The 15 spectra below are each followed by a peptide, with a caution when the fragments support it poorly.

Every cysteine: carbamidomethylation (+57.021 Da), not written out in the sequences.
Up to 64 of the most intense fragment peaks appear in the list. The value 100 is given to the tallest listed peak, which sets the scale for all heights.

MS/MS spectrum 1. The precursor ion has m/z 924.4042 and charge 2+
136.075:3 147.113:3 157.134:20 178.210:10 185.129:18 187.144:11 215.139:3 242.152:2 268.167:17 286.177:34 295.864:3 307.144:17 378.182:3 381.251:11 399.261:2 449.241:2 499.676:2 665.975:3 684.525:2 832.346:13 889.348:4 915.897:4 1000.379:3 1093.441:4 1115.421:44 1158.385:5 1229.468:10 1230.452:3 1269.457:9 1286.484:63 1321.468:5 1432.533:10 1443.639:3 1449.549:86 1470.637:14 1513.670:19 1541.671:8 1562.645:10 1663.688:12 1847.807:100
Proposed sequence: AITIYGNPENCTNACK with a sodium ion in place of a proton (+21.982 Da) (unlocalised) (90%)
Peak labels:
  147.113 y1
  307.144 y2
  378.182 y3
  1115.421 y9
  1229.468 y10
  1286.484 y11
  1449.549 y12
  1562.645 y13
  1663.688 y14
  832.346 y14++
  185.129 b2
  286.177 b3
  399.261 b4
  1470.637 b13
  1541.671 b14
  1269.457 y11-NH3
  1432.533 y12-NH3
  268.167 b3-H2O
  381.251 b4-H2O
  157.134 a2
  1513.670 a14
  915.897 p-NH3++
  1847.807 p
  187.144 internal IT-CO
  215.139 internal IT
  136.075 imm(Y)

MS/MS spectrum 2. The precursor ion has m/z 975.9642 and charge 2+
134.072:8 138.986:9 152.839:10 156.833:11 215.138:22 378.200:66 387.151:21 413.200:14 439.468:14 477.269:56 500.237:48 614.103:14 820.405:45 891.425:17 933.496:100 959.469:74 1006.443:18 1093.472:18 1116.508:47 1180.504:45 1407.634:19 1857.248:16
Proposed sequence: ELTSINLSSN(+0.98)EIEEM(+15.99)PK (85%)
Elemental formula: C81H135N19O34S; Intensity explained: 29%; Cleavages seen: 5 of 16; Source protein: Leucine-rich repeat-containing protein 47-like (LOC113495731, A0A7E5VQ37)
Peak labels:
  891.425 y7
  1006.443 y8
  1093.472 y9
  1180.504 y10
  1407.634 y12
  1116.508 y10-CH4SO
  413.200 b4-H2O
  215.138 a2

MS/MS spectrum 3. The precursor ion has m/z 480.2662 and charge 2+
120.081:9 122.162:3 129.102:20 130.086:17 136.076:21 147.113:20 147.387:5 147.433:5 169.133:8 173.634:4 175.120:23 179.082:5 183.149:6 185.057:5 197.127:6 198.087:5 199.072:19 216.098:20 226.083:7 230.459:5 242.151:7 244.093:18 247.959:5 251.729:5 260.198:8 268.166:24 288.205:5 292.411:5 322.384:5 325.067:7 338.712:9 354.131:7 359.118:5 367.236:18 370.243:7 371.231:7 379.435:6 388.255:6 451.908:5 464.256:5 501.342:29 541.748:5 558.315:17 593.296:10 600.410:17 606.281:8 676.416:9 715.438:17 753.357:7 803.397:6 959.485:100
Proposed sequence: NEDVLQLK selected as M+1 (99%)
Elemental formula: C41H71N11O15; Intensity explained: 33%; Cleavages seen: 6 of 7; Source protein: Ecto-NOX disulfide-thiol exchanger 2-like (LOC113496549, A0A7E5VTH0)
Peak labels:
  147.113 y1
  260.198 y2
  388.255 y3
  501.342 y4
  600.410 y5
  715.438 y6
  244.093 b2
  359.118 b3
  129.102 y1-H2O
  130.086 y1-NH3
  370.243 y3-H2O
  371.231 y3-NH3
  226.083 b2-H2O
  216.098 a2

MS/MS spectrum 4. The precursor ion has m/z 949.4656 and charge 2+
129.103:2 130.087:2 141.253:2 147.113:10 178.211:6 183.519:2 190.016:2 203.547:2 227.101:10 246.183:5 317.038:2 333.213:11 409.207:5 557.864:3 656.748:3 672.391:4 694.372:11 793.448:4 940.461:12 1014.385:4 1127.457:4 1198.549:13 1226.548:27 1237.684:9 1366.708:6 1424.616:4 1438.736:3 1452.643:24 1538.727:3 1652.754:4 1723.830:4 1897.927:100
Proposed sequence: EETTAETTEIVPEISVK and a sodium ion in place of a proton (+21.982 Da), position not fixed by the fragments (90%)
Source protein: Uncharacterized protein LOC113497167 isoform X2 (LOC113497167, A0A7E5VVM4)
Peak labels:
  147.113 y1
  246.183 y2
  333.213 y3
  672.391 y6
  1237.684 y11
  1366.708 y12
  1014.385 b9
  1127.457 b10
  1226.548 b11
  1452.643 b13
  1652.754 b15
  129.103 y1-H2O
  130.087 y1-NH3
  1198.549 a11
  940.461 p-H2O++
  1897.927 p
  227.101 internal PE

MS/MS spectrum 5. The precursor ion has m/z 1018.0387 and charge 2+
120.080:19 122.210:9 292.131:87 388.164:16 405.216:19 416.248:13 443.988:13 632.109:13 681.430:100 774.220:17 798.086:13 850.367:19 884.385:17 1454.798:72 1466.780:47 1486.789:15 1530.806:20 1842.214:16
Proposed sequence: SGFIVPEYAIEM(+15.99)PPVQIK selected as M+1 (55%)
Peak labels:
  681.430 y6
  1530.806 y13
  292.131 b3
  405.216 b4
  1466.780 y13-CH4SO
  120.080 imm(F)

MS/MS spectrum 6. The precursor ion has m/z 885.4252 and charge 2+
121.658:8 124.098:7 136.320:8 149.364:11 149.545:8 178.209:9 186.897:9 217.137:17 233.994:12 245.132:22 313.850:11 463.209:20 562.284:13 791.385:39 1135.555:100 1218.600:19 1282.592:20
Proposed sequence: IMELM(+15.99)GSTVTQVACGR selected as M+1 (90%)
Elemental formula: C71H125N21O25S3; Intensity explained: 75%; Cleavages seen: 6 of 15; Source protein: Probable E3 ubiquitin-protein ligase HERC4 isoform X1 (LOC113500446, A0A7E5W999)
Peak labels:
  463.209 y4
  562.284 y5
  791.385 y7
  1135.555 y11
  1282.592 y12
  245.132 b2
  1218.600 y12-CH4SO
  217.137 a2

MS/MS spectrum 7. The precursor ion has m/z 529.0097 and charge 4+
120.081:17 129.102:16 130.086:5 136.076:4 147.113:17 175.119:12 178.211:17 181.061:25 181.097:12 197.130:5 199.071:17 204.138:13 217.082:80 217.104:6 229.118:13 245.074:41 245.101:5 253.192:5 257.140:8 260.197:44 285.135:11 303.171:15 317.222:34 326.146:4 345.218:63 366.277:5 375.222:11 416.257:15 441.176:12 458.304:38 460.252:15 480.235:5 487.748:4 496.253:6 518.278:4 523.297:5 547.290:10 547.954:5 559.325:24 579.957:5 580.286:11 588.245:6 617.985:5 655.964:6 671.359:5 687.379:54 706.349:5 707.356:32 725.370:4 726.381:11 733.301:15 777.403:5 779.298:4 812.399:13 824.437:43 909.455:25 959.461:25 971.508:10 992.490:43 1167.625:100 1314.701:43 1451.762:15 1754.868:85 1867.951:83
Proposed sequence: DEIDSTHFPVFHQVDAVR selected as M+1 (99%)
Elemental formula: C94H138N26O30; Intensity explained: 59%; Cleavages seen: 14 of 17
Peak labels:
  175.119 y1
  345.218 y3
  460.252 y4
  559.325 y5
  687.379 y6
  824.437 y7
  971.508 y8
  1167.625 y10
  1314.701 y11
  1451.762 y12
  726.381 y12++
  518.278 y13+++
  547.290 y14+++
  1754.868 y15
  1867.951 y16
  245.074 b2
  217.082 a2
  197.130 internal PV
  229.118 internal ID
  257.140 internal HF-CO
  285.135 internal HF
  326.146 internal STH
  441.176 internal DSTH
  120.081 imm(F)

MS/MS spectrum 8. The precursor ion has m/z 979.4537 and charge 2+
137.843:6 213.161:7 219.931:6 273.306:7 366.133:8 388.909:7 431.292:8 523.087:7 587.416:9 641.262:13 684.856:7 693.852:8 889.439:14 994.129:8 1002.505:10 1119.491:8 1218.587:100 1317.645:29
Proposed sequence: YSDFQVSEIN(+0.98)EQGEIAK (70%); alternatively YSDFQVSEINEQ(+0.98)GEIAK (10%)
The site of the modification is ambiguous.
Peak labels, assuming the first:
  889.439 y8
  1002.505 y9
  1218.587 y11
  1317.645 y12
  366.133 b3
  641.262 b5

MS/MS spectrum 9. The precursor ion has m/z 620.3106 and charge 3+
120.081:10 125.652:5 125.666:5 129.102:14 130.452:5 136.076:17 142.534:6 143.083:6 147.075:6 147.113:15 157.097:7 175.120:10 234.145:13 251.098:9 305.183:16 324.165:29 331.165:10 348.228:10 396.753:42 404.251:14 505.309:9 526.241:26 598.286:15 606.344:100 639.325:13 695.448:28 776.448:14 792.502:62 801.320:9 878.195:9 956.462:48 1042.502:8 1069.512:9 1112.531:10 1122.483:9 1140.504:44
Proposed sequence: SVHW(+15.99)IVDDDGITTVASK (75%)
Peak labels:
  147.113 y1
  234.145 y2
  305.183 y3
  404.251 y4
  606.344 y6
  776.448 y8
  324.165 b3
  526.241 b4
  639.325 b5
  1140.504 b10
  129.102 y1-H2O
  1122.483 b10-H2O

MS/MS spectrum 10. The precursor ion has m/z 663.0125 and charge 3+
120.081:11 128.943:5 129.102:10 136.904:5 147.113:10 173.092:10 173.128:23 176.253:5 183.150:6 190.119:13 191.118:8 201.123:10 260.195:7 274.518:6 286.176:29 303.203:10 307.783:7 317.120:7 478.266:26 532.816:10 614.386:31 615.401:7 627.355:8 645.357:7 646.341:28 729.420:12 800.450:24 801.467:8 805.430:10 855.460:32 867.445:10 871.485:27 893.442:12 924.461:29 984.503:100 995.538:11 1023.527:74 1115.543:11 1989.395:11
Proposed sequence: ELREVLDEMAADPELKK selected as M+1 (99%)
Elemental formula: C85H144N22O30S; Intensity explained: 41%; Cleavages seen: 8 of 16
Peak labels:
  147.113 y1
  614.386 y5
  729.420 y6
  800.450 y7
  871.485 y8
  627.355 b5
  855.460 b7
  984.503 b8
  1115.543 b9
  129.102 y1-H2O
  191.118 b3-H2O++

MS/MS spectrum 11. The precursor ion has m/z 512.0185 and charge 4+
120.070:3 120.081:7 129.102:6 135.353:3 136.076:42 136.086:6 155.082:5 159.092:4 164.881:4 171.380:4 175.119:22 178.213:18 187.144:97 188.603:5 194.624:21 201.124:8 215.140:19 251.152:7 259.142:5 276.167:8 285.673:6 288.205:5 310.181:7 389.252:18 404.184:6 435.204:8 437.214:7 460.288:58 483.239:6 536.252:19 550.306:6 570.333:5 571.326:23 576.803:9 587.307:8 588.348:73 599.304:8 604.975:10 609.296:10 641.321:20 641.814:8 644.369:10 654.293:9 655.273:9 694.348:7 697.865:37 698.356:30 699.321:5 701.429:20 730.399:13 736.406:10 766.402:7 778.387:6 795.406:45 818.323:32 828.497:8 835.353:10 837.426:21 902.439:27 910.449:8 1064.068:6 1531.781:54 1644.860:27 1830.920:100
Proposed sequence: TLADLHIEGIHDLNN(+0.98)GRR (95%)
Elemental formula: C86H141N29O29; Intensity explained: 40%; Cleavages seen: 10 of 17
Peak labels:
  175.119 y1
  194.624 y3++
  730.399 y6
  576.803 y10++
  641.321 y11++
  697.865 y12++
  1531.781 y13
  766.402 y13++
  1644.860 y14
  587.307 y15+++
  1830.920 y16
  215.140 b2
  483.239 y8-NH3++
  187.144 a2
  437.214 internal ADLH

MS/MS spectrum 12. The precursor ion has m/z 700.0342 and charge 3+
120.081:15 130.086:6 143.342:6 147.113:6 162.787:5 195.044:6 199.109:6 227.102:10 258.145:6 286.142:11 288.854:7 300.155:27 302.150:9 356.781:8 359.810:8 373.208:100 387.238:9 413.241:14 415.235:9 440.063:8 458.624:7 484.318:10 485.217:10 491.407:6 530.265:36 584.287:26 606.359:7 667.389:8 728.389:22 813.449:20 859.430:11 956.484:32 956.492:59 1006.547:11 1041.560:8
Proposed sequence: VN(+0.98)AILPGFIDTPMANAVPEK (85%)
Elemental formula: C95H152N22O29S; Intensity explained: 63%; Cleavages seen: 8 of 19; Source protein: (3R)-3-hydroxyacyl-CoA dehydrogenase (LOC113494539, A0A7E5VKA9)
Peak labels:
  147.113 y1
  373.208 y3
  728.389 y7
  859.430 y8
  956.484 y9
  286.142 b3
  813.449 b8
  1041.560 b10
  130.086 y1-NH3
  258.145 a3
  199.109 internal TP
  227.102 internal PE
  300.155 internal N(+0.98)AI
  302.150 internal PGF
  413.241 internal N(+0.98)AIL
  415.235 internal LPGF
  485.217 internal PMANA
  584.287 internal PMANAV
  120.081 imm(F)

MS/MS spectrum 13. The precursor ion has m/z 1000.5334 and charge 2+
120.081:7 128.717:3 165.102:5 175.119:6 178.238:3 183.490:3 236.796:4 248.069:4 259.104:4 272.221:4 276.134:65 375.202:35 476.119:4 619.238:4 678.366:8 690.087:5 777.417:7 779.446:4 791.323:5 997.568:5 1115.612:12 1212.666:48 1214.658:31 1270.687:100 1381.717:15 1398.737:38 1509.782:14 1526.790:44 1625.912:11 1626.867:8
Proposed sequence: FQVVQQGPPIEVFQLN(+0.98)R (80%); alternatively FQVVQQGPPIEVFQ(+0.98)LNR (15%)
The site of the modification is ambiguous.
Source protein: Aspartate aminotransferase (LOC113492937, A0A7E5VE02)
Peak labels, assuming the first:
  175.119 y1
  678.366 y5
  777.417 y6
  1270.687 y11
  1398.737 y12
  1526.790 y13
  276.134 b2
  375.202 b3
  1381.717 y12-NH3
  1509.782 y13-NH3
  259.104 b2-NH3
  120.081 imm(F)

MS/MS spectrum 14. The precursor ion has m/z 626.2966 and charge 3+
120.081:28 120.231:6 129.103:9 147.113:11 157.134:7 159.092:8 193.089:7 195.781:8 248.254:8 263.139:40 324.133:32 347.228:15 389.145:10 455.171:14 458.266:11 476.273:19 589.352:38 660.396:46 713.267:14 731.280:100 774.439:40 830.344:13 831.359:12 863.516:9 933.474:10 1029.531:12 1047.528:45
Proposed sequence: EGHMFEVN(+0.98)GTNALESLK (85%)
Elemental formula: C80H125N21O29S; Intensity explained: 78%; Cleavages seen: 10 of 16; Source protein: Phosphorylase b kinase regulatory subunit (LOC113493277, A0A7E5VFB3)
Peak labels:
  147.113 y1
  347.228 y3
  476.273 y4
  589.352 y5
  660.396 y6
  774.439 y7
  1047.528 y10
  324.133 b3
  455.171 b4
  731.280 b6
  830.344 b7
  129.103 y1-H2O
  458.266 y4-H2O
  1029.531 y10-H2O
  713.267 b6-H2O
  120.081 imm(F)

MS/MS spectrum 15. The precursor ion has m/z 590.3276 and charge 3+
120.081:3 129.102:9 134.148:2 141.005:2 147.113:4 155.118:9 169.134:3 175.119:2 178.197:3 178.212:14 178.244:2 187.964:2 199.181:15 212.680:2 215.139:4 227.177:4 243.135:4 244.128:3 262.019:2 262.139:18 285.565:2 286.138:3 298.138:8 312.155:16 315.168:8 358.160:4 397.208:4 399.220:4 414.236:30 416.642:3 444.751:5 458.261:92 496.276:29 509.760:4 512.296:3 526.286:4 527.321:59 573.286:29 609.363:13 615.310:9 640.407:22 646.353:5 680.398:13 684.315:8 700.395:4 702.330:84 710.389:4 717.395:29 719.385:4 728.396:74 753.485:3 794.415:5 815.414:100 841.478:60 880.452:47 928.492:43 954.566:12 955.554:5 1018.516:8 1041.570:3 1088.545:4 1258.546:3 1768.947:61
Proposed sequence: NSIKN(+0.98)GILLLEDPVDK (75%); alternatively N(+0.98)SIKNGILLLEDPVDK (15%)
The site of the modification is ambiguous.
Peak labels, assuming the first:
  147.113 y1
  262.139 y2
  458.261 y4
  573.286 y5
  702.330 y6
  815.414 y7
  928.492 y8
  315.168 b3
  615.310 b6
  728.396 b7
  841.478 b8
  954.566 b9
  129.102 y1-H2O
  244.128 y2-H2O
  684.315 y6-H2O
  298.138 b3-NH3
  710.389 b7-H2O
  700.395 a7
  199.181 internal IL-CO
  215.139 internal LE-CO
  227.177 internal IL
  243.135 internal LE
  286.138 internal N(+0.98)GI
  312.155 internal DPV
  358.160 internal LED
  414.236 internal IKN(+0.98)G

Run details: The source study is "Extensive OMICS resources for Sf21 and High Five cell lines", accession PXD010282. Species in the dataset: Spodoptera frugiperda and Trichoplusia ni. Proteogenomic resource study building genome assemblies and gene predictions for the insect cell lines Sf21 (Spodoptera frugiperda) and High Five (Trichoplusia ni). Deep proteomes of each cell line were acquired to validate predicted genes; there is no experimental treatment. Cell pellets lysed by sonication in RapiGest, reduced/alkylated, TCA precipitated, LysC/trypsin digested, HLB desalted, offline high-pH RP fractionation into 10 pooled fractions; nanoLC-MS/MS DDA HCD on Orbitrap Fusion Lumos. Enzymatic digestion was performed using trypsin. The software merged each recognised isotope cluster into one peak at charge 1.